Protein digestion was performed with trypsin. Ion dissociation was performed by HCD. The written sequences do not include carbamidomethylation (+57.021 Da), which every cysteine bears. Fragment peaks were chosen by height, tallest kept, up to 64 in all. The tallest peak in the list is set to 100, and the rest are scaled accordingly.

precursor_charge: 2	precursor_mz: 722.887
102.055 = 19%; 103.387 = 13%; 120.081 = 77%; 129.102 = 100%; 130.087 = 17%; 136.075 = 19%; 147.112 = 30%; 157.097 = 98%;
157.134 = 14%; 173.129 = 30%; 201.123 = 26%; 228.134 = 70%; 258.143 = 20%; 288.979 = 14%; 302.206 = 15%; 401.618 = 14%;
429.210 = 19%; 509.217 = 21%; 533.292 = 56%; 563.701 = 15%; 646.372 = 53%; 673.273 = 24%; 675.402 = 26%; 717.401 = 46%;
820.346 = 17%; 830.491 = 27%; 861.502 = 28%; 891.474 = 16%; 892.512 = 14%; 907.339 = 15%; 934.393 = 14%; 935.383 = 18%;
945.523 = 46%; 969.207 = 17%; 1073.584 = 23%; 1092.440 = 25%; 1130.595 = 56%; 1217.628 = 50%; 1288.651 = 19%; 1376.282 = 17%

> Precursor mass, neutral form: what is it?
1443.759 Da, obtained as 2 × (m/z − 1.00728).

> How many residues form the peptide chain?
The peptide is 15 residues long.

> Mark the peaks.
147.11 y1 +K | 533.29 y5 | 646.37 y6 +L | 717.40 y7 +A | 830.49 y8 +L | 945.52 y9 +D | 1073.58 y11 +GA | 1130.60 y12 +G | 1217.63 y13 +S | 1288.65 y14 +A | 157.10 b1 +[Carbamyl]-L | 228.13 b2 +A | 429.21 b5 +SGG | 130.09 y1-NH3 | 258.14 y2-H2O | 129.10 a1 | 173.13 int(SI-CO) | 201.12 int(SI) | 102.06 immonium E

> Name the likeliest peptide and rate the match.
{"[Carbamyl]-LASGGADLALGSIEK": "99%"}

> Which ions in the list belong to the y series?
y1, y5, y6, y7, y8, y9, y11, y12, y13 and y14.

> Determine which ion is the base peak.
Peak m/z 129.102 -> a1: the first residue (L), charge 1+, minus CO.

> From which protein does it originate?
Perilipin-1 (PLIN1, O60240), residues 172 to 186.